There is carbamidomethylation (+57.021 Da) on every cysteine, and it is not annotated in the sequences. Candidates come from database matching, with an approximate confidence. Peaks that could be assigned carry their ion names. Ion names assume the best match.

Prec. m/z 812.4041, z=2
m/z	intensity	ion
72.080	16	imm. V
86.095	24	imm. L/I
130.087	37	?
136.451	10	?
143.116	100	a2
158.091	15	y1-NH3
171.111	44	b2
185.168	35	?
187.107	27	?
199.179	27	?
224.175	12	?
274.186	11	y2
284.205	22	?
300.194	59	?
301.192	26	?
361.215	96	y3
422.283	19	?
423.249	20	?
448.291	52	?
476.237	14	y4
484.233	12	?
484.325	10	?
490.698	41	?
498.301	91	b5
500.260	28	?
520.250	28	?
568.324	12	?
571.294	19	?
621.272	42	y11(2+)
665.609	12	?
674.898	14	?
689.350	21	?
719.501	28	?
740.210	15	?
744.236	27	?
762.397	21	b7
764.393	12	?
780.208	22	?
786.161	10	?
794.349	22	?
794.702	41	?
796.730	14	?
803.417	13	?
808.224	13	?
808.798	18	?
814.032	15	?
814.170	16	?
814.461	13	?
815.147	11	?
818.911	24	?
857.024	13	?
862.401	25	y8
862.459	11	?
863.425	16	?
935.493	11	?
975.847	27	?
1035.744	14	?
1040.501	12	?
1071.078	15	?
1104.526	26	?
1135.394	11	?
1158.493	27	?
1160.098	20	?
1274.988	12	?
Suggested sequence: AVLVDLEPGTMDSVR and a sodium ion in place of a proton (+21.982 Da), position not fixed by the fragments (probable)

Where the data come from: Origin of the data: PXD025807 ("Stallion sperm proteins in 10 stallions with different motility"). Organism of origin: Equus caballus. Conditions of this sample: material: spermatozoa; method: reversed-phase UHPLC, positive ESI, Q-TOF, auto MS/MS, label-free. The proteins underwent trypsin digestion. The method of fragmentation was CID.